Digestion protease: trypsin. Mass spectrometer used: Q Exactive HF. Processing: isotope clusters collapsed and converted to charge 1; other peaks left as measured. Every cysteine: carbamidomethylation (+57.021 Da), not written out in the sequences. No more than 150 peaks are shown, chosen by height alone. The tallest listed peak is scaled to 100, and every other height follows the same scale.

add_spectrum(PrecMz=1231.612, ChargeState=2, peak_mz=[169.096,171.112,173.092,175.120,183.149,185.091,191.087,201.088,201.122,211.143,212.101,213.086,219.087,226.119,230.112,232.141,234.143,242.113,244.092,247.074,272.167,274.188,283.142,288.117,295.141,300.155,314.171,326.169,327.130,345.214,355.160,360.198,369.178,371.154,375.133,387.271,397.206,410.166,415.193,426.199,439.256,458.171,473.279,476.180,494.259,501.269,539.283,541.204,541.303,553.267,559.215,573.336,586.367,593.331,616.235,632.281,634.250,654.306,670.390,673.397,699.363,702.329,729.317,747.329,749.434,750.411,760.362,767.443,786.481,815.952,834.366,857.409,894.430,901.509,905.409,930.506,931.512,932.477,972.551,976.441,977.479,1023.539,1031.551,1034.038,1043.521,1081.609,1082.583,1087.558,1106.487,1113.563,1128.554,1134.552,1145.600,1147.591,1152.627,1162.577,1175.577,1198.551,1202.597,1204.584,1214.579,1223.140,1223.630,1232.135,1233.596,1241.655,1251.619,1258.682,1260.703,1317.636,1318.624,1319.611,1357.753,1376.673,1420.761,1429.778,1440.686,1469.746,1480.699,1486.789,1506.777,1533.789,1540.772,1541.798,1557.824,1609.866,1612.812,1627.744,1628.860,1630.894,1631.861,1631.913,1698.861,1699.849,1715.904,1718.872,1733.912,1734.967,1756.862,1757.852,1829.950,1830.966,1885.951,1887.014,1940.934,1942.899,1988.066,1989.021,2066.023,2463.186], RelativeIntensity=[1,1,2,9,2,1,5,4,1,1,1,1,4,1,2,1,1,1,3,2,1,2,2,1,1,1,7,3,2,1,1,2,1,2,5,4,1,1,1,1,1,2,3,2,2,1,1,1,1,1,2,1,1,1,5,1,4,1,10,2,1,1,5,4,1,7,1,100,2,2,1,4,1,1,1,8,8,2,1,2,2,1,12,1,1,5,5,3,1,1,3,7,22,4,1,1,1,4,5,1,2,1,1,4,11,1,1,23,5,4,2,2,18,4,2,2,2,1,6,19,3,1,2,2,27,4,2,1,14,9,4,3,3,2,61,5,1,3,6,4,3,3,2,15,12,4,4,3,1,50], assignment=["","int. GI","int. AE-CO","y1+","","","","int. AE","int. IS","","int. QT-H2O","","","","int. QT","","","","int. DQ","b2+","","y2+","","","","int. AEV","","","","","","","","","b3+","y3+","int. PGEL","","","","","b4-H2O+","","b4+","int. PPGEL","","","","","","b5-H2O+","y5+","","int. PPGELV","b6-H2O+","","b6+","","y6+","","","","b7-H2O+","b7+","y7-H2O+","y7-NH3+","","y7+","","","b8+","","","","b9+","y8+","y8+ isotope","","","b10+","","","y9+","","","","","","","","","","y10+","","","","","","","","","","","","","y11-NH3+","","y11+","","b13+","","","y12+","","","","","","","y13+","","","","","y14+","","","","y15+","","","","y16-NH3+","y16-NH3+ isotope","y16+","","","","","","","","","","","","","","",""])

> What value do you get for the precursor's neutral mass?
Neutral mass: 2461.209 Da; formula: (m/z − 1.00728) × 2.

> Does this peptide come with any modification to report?
No.

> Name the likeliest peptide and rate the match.
* MDQTTGISAAEVLNTYPPGELVR - firm

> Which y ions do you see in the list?
y1, y2, y3, y5, y6, y7, y8, y9, y10, y11, y12, y13, y14, y15 and y16.

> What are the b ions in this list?
b2, b3, b4, b6, b7, b8, b9, b10 and b13.